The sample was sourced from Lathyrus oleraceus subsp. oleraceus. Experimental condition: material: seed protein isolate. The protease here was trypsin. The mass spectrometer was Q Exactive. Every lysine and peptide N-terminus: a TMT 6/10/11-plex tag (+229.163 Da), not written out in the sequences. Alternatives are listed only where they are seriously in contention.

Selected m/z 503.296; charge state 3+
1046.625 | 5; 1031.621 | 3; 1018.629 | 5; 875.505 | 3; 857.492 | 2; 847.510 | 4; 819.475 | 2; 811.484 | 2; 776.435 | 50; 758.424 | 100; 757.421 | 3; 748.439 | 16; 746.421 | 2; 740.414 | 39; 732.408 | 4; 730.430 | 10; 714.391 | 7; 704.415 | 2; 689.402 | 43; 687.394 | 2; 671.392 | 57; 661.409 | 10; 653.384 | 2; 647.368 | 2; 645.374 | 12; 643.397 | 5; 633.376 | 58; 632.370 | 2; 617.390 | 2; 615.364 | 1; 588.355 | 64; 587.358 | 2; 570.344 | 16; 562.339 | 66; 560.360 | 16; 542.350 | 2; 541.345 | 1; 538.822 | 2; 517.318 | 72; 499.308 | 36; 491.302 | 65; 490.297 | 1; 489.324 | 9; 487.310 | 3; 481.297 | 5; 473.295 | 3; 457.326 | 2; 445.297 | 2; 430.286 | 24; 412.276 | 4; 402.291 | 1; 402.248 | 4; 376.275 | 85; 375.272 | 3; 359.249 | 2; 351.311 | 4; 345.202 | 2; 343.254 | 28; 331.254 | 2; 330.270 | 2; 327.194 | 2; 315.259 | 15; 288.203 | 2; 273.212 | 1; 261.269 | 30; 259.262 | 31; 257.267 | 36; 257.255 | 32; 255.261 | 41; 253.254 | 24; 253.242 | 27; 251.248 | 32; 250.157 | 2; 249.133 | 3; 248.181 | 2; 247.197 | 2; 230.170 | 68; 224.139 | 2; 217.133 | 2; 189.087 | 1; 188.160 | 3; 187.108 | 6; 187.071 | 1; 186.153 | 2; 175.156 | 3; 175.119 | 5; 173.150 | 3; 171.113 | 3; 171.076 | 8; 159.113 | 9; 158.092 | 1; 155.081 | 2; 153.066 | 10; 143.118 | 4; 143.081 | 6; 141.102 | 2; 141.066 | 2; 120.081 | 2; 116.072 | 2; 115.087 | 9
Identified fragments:
376.275,y1 +K
491.302,y2 +D
562.339,y3 +A
633.376,y4 +A
819.475,y6 +SV
343.254,b1 +I
430.286,b2 +S
517.318,b3 +S
588.355,b4 +A
689.402,b5 +T
776.435,b6 +S
875.505,b7 +V
359.249,y1-NH3
473.295,y2-H2O
615.364,y4-H2O
412.276,b2-H2O
499.308,b3-H2O
570.344,b4-H2O
671.392,b5-H2O
758.424,b6-H2O
857.492,b7-H2O
315.259,a1
402.291,a2
489.324,a3
560.360,a4
661.409,a5
748.439,a6
847.510,a7
115.087,internal AA-CO
143.081,internal AA
143.118,internal VA-CO
159.113,internal SV-CO
171.076,internal TS-H2O
171.113,internal VA
187.071,internal AD
187.108,internal SV
189.087,internal TS
230.170,tag ion
Matches:
- ISSATSVAADK [99%]
PTMs: only the fixed ones
Calculated monoisotopic mass: 1506.8659 Da
Intensity explained: 68%
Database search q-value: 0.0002
Taxon: Pisum sativum
Precursor neutral mass: 1506.866 Da
Order taken from the database: none